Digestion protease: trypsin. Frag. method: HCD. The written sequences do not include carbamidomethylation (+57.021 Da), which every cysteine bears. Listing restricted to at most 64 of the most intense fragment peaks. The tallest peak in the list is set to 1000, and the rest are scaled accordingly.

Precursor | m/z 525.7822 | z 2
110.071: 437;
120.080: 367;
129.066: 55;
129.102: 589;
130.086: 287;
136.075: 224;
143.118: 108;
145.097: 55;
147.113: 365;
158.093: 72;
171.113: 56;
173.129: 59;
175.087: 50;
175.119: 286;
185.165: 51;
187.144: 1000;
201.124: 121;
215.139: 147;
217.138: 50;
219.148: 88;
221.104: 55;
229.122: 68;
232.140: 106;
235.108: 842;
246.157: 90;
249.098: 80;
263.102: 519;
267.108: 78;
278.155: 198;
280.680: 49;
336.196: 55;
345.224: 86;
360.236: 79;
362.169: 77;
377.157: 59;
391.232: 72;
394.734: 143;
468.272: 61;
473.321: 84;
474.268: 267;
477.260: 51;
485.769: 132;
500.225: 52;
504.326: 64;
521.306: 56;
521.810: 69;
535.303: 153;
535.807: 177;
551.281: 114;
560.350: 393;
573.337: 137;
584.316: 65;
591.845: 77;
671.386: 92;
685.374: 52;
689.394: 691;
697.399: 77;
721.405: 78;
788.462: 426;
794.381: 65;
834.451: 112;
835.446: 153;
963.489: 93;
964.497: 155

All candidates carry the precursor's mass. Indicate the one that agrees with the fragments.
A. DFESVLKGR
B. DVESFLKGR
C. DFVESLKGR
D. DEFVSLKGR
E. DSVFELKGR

C

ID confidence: 99%
Assignments:
mz,ion
120.08,F immonium
158.09,y1-NH3
175.12,y1
232.14,y2
235.11,a2
263.10,b2
280.68,y5++
336.20,y6-H2O++
360.24,y3
362.17,b3
394.73,y7++
468.27,y8++
473.32,y4
560.35,y5
671.39,y6-H2O
689.39,y6
788.46,y7
Probable second peptide in the scan: TLEQHENFVEVAR/3 at m/z 524.60, with b2 215.14, y2 246.16, y3 345.22, y4 474.27, y5 573.34, y7 834.45, y8 963.49